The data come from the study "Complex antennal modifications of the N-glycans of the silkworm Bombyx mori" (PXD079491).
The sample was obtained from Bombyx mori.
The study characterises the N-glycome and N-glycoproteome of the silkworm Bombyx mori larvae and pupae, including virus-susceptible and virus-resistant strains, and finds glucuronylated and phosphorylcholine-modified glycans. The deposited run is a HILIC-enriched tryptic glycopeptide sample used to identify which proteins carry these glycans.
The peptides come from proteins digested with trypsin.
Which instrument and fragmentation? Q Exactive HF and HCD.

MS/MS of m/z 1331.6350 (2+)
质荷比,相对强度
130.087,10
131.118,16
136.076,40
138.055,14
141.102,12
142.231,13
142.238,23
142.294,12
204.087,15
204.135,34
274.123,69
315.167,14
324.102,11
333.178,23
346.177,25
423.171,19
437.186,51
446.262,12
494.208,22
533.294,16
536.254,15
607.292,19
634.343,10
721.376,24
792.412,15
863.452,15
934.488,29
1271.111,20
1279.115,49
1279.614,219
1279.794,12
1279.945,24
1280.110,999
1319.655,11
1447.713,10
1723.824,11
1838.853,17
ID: LC[+57.0215]YVALDFEQEMQTAAASTSLE[+57.0215]K
Confidence in the match: 45%
Alternatives: LC[+57.0215]YVALDFEQEMQTAAASTSLEK[+57.0215] (30%)
Same sequence; the site is what is uncertain.
Labelled peaks for the leading candidate: 130.087 -> y(1)-NH3; 136.076 -> Imm-Y; 274.123 -> b(2); 315.167 -> y(2)-H2O; 333.178 -> y(2); 437.186 -> b(3); 446.262 -> y(3); 533.294 -> y(4); 536.254 -> b(4); 607.292 -> b(5); 634.343 -> y(5); 721.376 -> y(6); 792.412 -> y(7); 863.452 -> y(8); 934.488 -> y(9)